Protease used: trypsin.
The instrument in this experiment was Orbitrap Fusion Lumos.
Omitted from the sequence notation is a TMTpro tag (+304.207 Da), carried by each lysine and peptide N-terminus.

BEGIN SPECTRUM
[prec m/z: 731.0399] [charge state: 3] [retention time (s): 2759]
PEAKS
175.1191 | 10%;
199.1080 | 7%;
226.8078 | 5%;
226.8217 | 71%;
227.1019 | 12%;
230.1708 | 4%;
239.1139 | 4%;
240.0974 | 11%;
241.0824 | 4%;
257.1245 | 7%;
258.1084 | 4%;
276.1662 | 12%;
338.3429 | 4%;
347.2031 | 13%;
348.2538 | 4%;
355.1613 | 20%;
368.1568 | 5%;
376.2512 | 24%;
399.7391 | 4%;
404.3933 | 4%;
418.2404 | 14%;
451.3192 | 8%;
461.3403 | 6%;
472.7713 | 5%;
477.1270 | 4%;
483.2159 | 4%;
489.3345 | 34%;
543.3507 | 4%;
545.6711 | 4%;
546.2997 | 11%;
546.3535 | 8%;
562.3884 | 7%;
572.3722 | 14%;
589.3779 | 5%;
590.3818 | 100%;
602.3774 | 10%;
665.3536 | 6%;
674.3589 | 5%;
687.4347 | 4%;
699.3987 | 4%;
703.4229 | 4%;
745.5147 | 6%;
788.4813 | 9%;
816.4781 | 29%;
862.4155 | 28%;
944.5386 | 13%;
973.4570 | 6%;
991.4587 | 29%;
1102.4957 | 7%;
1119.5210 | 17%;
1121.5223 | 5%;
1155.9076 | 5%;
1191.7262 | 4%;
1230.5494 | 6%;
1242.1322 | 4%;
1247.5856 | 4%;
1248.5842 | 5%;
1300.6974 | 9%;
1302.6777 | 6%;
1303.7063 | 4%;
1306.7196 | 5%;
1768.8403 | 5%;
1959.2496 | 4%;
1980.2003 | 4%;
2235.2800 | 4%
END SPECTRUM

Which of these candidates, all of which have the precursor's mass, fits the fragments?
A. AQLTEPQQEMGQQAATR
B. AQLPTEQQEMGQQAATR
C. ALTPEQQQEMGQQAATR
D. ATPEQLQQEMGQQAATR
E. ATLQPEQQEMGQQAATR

The answer is C. Ion types: b and y; matched: 12 for A, 12 for B, 16 for C, 12 for D and 13 for E.

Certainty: firm
Fragment assignments:
ion	m/z
y1	175.12
int. TP	199.11
int. PE	227.10
int. EQ-18	240.10
int. QQ	257.12
int. EQ	258.11
y2	276.17
y3	347.20
a1	348.25
int. PEQ	355.16
b1	376.25
y4	418.24
a2	461.34
int. PEQQ	483.22
b2	489.33
y5	546.30
a3	562.39
b3-18	572.37
b3	590.38
y6	674.36
b4	687.43
a5	788.48
b5	816.48
y8	862.42
b6	944.54
y9-18	973.46
y9	991.46
y10-17	1102.50
y10	1119.52
y11-17	1230.55
y11	1247.59
y11 isotope	1248.58